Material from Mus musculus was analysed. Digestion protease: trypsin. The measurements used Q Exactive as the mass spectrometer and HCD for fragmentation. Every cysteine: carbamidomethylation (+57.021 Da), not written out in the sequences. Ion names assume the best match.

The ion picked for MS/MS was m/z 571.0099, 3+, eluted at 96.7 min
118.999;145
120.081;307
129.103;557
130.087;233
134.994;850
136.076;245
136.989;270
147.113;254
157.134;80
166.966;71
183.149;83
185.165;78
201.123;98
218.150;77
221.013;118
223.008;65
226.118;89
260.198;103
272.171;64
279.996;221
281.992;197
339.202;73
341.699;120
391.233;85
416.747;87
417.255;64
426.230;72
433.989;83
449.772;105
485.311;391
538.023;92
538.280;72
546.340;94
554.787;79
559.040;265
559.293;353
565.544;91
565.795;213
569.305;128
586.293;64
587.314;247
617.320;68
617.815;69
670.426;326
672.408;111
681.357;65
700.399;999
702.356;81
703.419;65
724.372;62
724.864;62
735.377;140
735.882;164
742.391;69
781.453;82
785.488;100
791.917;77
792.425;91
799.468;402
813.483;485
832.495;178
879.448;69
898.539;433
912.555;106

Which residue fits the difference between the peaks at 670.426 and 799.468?
Gap 129.042: glutamate (E), residue mass 129.043.

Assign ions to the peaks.
m/z 147.113: y1 +K
m/z 260.198: y2 +I
m/z 485.311: y4 +PQ
m/z 670.426: y6 +GK
m/z 799.468: y7 +E
m/z 898.539: y8 +V
m/z 449.772: y8^2
m/z 587.314: b5
m/z 700.399: b6 +L
m/z 813.483: b7 +I
m/z 912.555: b8 +V
m/z 129.103: y1-H2O
m/z 130.087: y1-NH3
m/z 781.453: y7-H2O
m/z 391.233: y7-H2O^2
m/z 569.305: b5-H2O
m/z 341.699: b6-H2O^2
m/z 672.408: a6
m/z 785.488: a7
m/z 339.202: int. PQI

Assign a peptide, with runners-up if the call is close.
RESLTLIVEGKPQIK (99%)

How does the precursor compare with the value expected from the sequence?
The calculated m/z is 571.0086, so the error is +2.3 ppm.

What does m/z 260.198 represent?
The signal at m/z 260.198 is annotated y2: the last 2 residues (IK), charge 1+.